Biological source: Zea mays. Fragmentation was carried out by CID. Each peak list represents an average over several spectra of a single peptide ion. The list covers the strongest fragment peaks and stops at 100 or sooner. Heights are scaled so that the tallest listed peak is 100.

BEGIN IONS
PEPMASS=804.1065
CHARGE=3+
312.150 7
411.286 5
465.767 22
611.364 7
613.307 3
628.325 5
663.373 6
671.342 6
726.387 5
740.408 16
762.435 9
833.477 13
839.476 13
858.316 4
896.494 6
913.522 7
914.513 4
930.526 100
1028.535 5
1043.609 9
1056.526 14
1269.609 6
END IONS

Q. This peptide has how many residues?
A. The peptide is 22 residues long.

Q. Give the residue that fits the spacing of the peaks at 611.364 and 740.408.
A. It works out to 129.044, which fits glutamate (E) (residue mass 129.043).

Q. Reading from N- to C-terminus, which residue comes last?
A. Lysine, i.e. K.

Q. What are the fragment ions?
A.
663.373 y5
762.435 y6 +V
833.477 y7 +A
930.526 y8 +P
465.767 y8++
1043.609 y9 +I
411.286 b4
611.364 b6 +AE
740.408 b7 +E
839.476 b8 +V
896.494 b9 +G
1056.526 b10 +C(+57.02)
1028.535 a10
312.150 int PDV
671.342 int PAVQQF

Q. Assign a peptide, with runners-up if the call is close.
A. LALIAEEVGC(+57.02)PDVIPAVQQFLK (almost certain)

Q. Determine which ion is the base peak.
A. The ion at m/z 930.526 is y8, corresponding to the last 8 residues (PAVQQFLK), charge 1+.

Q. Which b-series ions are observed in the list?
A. b4, b6, b7, b8, b9 and b10.